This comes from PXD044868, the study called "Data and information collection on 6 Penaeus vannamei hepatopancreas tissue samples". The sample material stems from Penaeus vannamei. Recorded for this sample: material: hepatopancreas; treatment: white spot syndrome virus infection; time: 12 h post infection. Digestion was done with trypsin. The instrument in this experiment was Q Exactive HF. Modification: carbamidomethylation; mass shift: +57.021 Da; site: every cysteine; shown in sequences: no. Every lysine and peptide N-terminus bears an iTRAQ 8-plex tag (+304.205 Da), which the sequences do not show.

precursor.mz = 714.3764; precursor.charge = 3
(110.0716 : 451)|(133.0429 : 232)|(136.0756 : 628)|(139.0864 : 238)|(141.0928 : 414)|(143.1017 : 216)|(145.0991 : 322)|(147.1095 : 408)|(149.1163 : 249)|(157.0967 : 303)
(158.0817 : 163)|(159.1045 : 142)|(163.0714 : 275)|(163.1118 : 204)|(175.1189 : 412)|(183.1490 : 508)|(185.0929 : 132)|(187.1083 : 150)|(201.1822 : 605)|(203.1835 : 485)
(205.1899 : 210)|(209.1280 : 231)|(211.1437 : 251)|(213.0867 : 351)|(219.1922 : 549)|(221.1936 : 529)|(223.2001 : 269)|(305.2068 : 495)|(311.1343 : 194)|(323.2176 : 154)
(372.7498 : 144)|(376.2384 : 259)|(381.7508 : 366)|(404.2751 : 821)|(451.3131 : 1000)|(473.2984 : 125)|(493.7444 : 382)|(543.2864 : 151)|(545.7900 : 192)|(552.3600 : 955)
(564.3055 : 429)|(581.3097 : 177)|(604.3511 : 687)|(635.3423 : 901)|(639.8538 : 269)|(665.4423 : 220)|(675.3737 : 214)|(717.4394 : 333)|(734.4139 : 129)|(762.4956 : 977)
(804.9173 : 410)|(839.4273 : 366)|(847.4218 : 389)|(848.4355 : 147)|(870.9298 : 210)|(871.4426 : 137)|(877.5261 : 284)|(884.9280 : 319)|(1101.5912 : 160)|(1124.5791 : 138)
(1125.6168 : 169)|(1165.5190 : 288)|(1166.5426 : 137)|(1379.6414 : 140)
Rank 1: VCAPDCTGVDPLTK
P(correct): 99%
Also possible: none in contention
PTMs: only the fixed ones; Formula: C77[13C]14H153N23[15N]2O29S2; Error: -2.1 ppm; Bonds covered: 10 of 13; Species: Penaeus vannamei; Measured neutral mass: 2140.107 Da; Cleavage: one end was not made by the enzyme; Residues the ladder does not order: P4-D5, C6-G8
Peak labels: {"C(cam) immonium": 133.0429, "cleaved tag": 305.2068, "y4-H2O++": 372.7498, "y4++": 381.7508, "b1": 404.2751, "y1": 451.3131, "y2": 552.3600, "b2": 564.3055, "b3": 635.3423, "y3": 665.4423, "y4": 762.4956, "b5": 847.4218, "y5": 877.5261, "b8": 1165.5190}